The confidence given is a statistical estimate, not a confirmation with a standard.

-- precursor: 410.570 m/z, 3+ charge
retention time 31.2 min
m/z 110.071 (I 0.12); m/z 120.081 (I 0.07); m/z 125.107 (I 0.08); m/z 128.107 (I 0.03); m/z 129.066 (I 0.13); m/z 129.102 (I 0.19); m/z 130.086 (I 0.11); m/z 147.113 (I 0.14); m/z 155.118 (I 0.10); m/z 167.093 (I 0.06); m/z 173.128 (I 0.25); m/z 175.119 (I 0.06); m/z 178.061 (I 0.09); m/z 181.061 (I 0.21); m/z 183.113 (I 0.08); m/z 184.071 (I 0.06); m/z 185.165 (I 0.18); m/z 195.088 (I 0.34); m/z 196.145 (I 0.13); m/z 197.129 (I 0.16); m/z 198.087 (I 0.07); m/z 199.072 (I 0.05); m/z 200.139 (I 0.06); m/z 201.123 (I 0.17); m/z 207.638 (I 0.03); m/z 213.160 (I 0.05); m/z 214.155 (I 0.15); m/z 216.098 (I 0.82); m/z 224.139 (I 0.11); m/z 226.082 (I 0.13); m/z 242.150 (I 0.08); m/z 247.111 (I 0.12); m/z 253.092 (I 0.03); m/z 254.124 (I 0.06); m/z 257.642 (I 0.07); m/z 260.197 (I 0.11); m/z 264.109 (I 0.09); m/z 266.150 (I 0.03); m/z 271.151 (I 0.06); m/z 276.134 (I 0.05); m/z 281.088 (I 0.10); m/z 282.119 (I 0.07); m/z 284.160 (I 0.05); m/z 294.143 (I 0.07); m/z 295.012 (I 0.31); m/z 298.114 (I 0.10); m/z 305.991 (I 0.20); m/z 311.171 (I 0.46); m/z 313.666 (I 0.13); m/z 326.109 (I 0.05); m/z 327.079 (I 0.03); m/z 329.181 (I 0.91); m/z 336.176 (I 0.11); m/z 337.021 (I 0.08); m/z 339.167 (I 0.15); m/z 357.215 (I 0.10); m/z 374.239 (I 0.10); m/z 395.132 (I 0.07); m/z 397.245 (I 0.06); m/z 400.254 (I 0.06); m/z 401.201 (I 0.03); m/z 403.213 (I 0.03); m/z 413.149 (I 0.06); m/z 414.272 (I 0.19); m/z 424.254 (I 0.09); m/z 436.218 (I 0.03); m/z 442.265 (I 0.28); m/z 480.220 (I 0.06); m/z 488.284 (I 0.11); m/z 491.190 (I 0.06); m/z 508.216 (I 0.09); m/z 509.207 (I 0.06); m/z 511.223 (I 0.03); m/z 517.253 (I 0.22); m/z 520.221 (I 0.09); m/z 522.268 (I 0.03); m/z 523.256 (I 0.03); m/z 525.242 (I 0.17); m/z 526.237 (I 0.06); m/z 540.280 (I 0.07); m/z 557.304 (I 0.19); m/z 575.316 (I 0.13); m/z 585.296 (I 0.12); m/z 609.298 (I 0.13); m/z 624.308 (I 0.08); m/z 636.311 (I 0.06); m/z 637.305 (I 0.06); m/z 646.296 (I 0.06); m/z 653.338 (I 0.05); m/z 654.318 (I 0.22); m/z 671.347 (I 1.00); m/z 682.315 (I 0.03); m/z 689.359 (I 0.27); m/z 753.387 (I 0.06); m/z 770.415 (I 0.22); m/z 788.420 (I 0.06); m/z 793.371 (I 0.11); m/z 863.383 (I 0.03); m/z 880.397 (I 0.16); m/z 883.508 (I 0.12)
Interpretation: LSQLVNSNNLK
ID confidence: 90%
PTMs: none | Formula: C52H92N16O18 | Theoretical neutral mass: 1228.6776 Da | Matched intensity: 40% | Cleavages seen: 9 of 10 | From protein: Carboxypeptidase A4 (CPA4, Q9UI42) | Species: Homo sapiens | Precursor neutral mass: 1228.688 Da | Order not fixed by the main ion series: L1-S2
Peak annotations: y1-18 (129.102), y1-17 (130.086), y1 (147.113), a2 (173.128), b2-18 (183.113), b2 (201.123), y2 (260.197), b3-18 (311.171), b3 (329.181), y6-18(2+) (336.176), y3-17 (357.215), y3 (374.239), a4 (414.272), b4-18 (424.254), b4 (442.265), y4 (488.284), y5-18 (557.304), y5 (575.316), y6-18 (671.347), y6 (689.359), y7-18 (770.415), y7 (788.420)

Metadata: The sample comes from Homo sapiens. Protease: trypsin. Ions fragmented via HCD.